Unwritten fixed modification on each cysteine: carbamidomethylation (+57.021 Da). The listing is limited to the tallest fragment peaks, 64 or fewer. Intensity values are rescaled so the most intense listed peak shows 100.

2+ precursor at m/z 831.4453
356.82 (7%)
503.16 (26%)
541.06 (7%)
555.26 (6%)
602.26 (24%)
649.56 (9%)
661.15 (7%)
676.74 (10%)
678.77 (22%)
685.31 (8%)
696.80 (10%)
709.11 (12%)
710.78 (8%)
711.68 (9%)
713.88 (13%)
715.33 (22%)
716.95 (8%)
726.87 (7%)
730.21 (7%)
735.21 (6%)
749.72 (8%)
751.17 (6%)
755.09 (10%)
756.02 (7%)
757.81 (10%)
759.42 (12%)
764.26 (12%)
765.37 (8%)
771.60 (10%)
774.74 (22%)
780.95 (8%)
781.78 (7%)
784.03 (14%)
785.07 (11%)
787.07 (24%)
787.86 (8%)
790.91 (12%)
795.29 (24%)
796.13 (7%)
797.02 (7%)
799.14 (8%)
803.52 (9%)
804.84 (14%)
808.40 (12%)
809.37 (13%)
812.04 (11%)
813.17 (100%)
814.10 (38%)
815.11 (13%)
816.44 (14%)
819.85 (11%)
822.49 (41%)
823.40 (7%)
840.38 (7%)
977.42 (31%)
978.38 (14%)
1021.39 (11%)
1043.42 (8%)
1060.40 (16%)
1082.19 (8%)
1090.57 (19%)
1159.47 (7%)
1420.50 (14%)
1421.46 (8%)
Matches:
- LQENSLFDIVNTIR, probability 99%
Modified residues: none
Formula: C73H120N20O24
Calculated monoisotopic mass: 1660.8784 Da
Source protein: Protease 4 (sppA, P08395)
Protein's organism: Escherichia coli
Neutral mass: 1660.876 Da
Residues the ladder does not order: E3-S5, F7-D8, N11-R14
Peaks accounted for:
503.16 → y4
555.26 → b5-17
602.26 → y5
685.31 → b6
710.78 → y12^2
715.33 → y6
774.74 → y13^2
822.49 → precursor-18^2
977.42 → y8
978.38 → y8 iso1
1043.42 → b9-17
1060.40 → b9
1090.57 → y9
1159.47 → b10
1420.50 → y12
1421.46 → y12 iso1

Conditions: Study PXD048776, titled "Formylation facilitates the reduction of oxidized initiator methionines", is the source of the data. Biological source: Escherichia coli. Sample conditions: method: C18 nanoLC, Orbitrap Fusion Lumos, positive mode, DDA CID. Proteins were cut into peptides with trypsin. Tandem mass spectra were obtained by CID. Expect fragment mass errors of up to 0.5 m/z.